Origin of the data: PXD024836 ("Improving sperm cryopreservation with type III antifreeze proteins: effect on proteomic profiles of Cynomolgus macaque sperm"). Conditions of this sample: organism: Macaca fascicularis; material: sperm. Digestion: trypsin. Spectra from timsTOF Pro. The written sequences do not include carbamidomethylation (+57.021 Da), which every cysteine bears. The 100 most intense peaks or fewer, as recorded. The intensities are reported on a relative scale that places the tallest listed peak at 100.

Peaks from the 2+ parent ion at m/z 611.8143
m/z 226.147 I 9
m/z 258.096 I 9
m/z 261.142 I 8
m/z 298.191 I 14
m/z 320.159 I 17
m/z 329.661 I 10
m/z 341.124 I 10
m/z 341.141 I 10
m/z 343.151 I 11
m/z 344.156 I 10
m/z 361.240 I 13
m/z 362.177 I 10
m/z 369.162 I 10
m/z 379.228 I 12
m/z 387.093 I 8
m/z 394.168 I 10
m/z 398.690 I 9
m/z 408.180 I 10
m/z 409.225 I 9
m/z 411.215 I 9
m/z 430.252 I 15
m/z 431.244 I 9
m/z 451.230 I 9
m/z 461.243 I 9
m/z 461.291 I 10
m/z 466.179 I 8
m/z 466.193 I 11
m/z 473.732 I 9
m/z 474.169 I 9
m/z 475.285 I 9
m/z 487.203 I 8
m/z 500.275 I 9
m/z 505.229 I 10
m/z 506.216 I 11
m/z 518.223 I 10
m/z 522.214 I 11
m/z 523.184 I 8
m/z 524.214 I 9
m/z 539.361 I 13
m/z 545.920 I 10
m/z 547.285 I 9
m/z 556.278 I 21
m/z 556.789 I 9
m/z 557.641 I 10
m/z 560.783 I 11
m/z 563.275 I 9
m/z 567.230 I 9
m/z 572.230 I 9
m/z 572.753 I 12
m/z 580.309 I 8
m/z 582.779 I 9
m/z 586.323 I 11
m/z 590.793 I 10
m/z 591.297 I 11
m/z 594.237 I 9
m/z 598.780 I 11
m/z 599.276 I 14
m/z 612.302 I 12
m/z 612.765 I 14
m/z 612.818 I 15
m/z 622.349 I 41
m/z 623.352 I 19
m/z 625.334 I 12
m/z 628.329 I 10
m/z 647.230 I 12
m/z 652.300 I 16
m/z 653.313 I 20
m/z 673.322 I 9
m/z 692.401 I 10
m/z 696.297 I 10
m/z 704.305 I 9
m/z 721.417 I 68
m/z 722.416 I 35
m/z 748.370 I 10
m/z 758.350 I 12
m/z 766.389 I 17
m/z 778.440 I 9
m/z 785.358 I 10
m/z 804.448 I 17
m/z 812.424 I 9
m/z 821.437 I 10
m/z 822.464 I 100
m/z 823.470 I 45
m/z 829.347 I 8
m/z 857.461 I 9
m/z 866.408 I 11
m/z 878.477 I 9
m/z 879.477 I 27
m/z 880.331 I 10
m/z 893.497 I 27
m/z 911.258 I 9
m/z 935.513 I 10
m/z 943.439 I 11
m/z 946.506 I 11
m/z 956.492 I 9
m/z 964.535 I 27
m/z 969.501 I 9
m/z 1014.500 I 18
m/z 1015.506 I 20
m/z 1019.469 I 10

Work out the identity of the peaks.
822.464 y7 | 721.417 y6 | 823.470 y7 iso1 | 622.349 y5 | 722.416 y6 iso1 | 964.535 y9 | 893.497 y8 | 623.352 y5 iso1 | 804.448 y7-H2O | 361.240 y3 | 475.285 y4

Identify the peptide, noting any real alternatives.
EEAATVFNTLK
Chance of being right: 99%
Alternative assignments: n/a

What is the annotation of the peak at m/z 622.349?
Ion y5 is the peak at m/z 622.349: the last 5 residues (FNTLK), charge 1+.